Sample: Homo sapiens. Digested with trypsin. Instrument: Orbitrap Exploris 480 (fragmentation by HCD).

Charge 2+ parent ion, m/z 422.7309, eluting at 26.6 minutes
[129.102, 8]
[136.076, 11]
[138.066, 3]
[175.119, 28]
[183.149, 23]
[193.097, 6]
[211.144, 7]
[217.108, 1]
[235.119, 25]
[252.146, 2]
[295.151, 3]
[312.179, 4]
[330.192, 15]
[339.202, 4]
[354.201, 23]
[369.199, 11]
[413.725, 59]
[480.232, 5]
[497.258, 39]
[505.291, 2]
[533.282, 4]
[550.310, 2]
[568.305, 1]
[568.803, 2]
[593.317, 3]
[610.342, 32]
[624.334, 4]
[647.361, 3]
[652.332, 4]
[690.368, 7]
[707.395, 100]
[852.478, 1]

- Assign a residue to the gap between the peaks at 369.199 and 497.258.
  A difference of 128.059 is observed; it matches glutamine (Q), residue mass 128.059.

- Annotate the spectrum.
  175.119: y(1)+ +R, 312.179: y(2)+ +H, 369.199: y(3)+ +G, 497.258: y(4)+ +Q, 610.342: y(5)+ +I, 707.395: y(6)+ +P, 354.201: y(6)++, 235.119: b(2)+ +HP, 533.282: b(5)+ +IQG, 295.151: y(2)-NH3+, 480.232: y(4)-NH3+, 593.317: y(5)-NH3+, 690.368: y(6)-NH3+, 217.108: b(2)-H2O+, 330.192: b(3)-H2O+, 652.332: b(6)-H2O+, 505.291: a(5)+, 413.725: precursor-H2O++, 183.149: PI-CO internal, 211.144: PI internal, 339.202: PIQ internal

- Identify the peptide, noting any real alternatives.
  1. HPIQGHR (0.99)